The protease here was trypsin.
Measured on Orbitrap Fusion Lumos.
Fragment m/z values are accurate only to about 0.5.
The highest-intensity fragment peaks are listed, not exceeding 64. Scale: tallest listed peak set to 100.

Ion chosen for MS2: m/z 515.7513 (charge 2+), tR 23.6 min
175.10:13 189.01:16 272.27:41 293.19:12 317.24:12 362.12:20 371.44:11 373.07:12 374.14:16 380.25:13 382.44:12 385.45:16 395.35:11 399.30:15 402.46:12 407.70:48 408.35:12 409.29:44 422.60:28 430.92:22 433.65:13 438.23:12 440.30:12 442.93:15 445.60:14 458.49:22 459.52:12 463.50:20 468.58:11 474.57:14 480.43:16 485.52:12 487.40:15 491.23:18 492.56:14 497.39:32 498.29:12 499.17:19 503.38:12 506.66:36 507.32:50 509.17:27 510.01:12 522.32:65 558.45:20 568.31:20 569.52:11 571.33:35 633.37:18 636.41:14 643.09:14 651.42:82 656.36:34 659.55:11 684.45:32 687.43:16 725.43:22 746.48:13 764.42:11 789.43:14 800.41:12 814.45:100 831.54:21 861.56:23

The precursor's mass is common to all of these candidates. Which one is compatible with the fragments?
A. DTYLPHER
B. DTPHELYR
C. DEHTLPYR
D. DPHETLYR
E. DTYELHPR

E
How many b and y ions match? 6 for A, 4 for B, 3 for C, 3 for D and 10 for E.

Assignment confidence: 99%
Fragment assignments: y1 at 175.10 | y2 at 272.27 | b3-H2O at 362.12 | b3 at 380.25 | y6²⁺ at 407.70 | y3 at 409.29 | y7²⁺ at 458.49 | b4-H2O at 491.23 | precursor-H2O²⁺ at 506.66 | b4 at 509.17 | b4 isotope at 510.01 | y4 at 522.32 | y5-H2O at 633.37 | y5 at 651.42 | y6 at 814.45